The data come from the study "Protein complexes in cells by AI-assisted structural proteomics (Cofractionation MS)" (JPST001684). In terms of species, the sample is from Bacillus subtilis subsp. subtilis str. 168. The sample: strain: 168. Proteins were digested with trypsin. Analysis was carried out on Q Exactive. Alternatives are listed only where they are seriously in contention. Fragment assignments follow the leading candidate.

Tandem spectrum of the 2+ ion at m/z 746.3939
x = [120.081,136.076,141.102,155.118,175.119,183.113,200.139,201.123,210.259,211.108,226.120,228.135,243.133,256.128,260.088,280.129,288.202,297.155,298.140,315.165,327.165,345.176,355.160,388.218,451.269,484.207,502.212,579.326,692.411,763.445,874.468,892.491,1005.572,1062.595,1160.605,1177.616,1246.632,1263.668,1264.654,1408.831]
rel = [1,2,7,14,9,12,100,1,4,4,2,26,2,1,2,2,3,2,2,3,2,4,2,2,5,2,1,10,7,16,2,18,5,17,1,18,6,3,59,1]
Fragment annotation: 200.139 a2+ | 1264.654 y11+ | 228.135 b2+ | 1177.616 y10+ | 892.491 y7+ | 1062.595 y9+ | 763.445 y6+ | 183.113 internal IS-H2O | 579.326 y4+ | 175.119 y1+ | 692.411 y5+ | 1246.632 y11-H2O+ | 1005.572 y8+ | 451.269 y3+ | 211.108 b2-NH3+ | 315.165 b3+ | 288.202 y2+ | 260.088 internal SN[Deamidated]G | 297.155 b3-H2O+ | 136.076 imm(Y) | 298.140 b3-NH3+ | 243.133 internal LE | 1160.605 y10-NH3+ | 201.123 internal IS
Best match: NISN[Deamidated]GLEAIQYLR
Estimated confidence: 0.99
Modifications: deamidation on N4; Precursor error: +0.2 ppm; Intensity explained: 87%; Bond coverage: 11 of 12; Organism: Bacillus subtilis; Measured neutral mass: 1490.773 Da